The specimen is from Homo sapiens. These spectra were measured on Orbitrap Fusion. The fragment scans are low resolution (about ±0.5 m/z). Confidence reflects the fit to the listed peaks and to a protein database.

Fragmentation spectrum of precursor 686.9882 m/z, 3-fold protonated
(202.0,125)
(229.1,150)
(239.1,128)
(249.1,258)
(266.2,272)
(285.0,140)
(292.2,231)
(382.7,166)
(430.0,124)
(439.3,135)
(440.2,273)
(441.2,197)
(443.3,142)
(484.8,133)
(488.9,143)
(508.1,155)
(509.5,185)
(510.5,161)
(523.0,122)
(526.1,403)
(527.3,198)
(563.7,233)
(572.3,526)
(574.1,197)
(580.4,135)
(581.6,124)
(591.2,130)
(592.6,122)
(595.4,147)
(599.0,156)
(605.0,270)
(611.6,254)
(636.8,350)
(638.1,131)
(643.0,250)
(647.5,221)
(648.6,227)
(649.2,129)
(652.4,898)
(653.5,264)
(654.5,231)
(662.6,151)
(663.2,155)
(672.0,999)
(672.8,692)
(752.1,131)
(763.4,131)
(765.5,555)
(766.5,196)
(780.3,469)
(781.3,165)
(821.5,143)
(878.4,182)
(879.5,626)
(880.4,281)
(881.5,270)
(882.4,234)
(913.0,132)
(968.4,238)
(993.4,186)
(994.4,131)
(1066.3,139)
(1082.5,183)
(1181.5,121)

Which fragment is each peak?
b2 at 266.2; y2 at 292.2; y9-H3PO4++ at 484.8; y4 at 526.1; b11++ or y10++ at 591.2; y5-H3PO4 at 595.4; y11-H3PO4++ or y16+++ at 599.0; b6 at 652.4; b6 isotope at 653.5; b7 at 765.5; b7 isotope at 766.5; y7-H3PO4 at 780.3; y7-H3PO4 isotope at 781.3; y6 at 821.5; y7 at 878.4; b8 at 879.5; b8 isotope at 880.4

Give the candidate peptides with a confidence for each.
VR(+10)PSSDLNNSTGQS(ph)PHHK(+8)
Estimated confidence: very high
Alternative assignments: none